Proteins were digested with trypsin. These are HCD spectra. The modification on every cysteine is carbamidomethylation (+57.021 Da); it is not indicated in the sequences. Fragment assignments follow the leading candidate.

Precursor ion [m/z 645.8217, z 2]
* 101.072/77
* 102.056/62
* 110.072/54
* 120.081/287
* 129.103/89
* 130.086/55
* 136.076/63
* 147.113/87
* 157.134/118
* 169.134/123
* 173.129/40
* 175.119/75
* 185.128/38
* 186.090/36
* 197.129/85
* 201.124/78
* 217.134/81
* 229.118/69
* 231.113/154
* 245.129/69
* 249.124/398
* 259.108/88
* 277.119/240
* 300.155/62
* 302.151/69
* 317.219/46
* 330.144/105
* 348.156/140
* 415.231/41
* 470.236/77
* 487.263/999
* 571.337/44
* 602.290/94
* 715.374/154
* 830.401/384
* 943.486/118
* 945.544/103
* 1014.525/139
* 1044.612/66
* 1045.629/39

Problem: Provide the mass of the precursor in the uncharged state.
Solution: Multiplying (m/z − 1.00728) by 2 gives a neutral mass of 1289.629 Da.

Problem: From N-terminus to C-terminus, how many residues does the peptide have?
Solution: 11 residues in total.

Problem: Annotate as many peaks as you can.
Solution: 487.263: y4 | 249.124: a2 | 830.401: y7 | 120.081: imm F | 277.119: b2 | 715.374: y6 | 348.156: b3 | 1014.525: y9 | 157.134: int(AI-CO) | 943.486: y8 | 330.144: b3-H2O | 602.290: y5 | 259.108: b2-H2O | 201.124: int(ID-CO) | 470.236: y4-NH3 | 175.119: y1 | 229.118: int(ID) | 102.056: a1 | 300.155: int(AID) | 185.128: int(AI)

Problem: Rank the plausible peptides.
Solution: EFAIDLDPNTR, probability 99%

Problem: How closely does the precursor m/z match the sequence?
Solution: Compared with the calculated m/z (645.8199), the error amounts to +2.8 ppm.

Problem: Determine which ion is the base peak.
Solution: At m/z 487.263 the ion is y4, which denotes the last 4 residues (PNTR), charge 1+.